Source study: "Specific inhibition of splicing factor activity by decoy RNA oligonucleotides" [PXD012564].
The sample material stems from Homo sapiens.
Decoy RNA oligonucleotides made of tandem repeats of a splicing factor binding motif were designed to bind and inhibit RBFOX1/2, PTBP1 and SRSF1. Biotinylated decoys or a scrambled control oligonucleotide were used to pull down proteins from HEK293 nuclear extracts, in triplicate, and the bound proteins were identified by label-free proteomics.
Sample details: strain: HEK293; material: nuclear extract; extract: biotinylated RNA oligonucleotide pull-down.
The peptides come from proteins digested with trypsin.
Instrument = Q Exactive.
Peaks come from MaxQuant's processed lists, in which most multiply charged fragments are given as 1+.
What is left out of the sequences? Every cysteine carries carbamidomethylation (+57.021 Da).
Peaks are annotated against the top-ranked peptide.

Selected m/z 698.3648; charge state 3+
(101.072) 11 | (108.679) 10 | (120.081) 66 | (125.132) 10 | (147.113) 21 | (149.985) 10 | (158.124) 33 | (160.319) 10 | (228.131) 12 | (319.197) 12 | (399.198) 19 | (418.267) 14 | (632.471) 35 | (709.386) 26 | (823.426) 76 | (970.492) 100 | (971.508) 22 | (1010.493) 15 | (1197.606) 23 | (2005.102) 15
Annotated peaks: 147.113 (y_1), 319.197 (y_3), 418.267 (y_4), 709.386 (y_6), 823.426 (y_7), 970.492 (y_8), 1197.606 (y_10), 1010.493 (b_10), 228.131 (int(NI)), 399.198 (int(NQGV)), 101.072 (Q immonium), 120.081 (F immonium)
Proposed sequence: LGVNNNQGVNIFNYQVATK (0.90)
Monoisotopic mass: 2092.0702 Da | Cleavages seen: 8 of 18 | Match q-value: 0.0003 | Source protein: Rabankyrin-5 (ANKFY1, Q9P2R3) | Position in protein: 1070-1088 | Protein's organism: Homo sapiens | Neutral mass: 2092.073 Da | Stretches of unproven order: L1-V9, Y14-Q15, A17-T18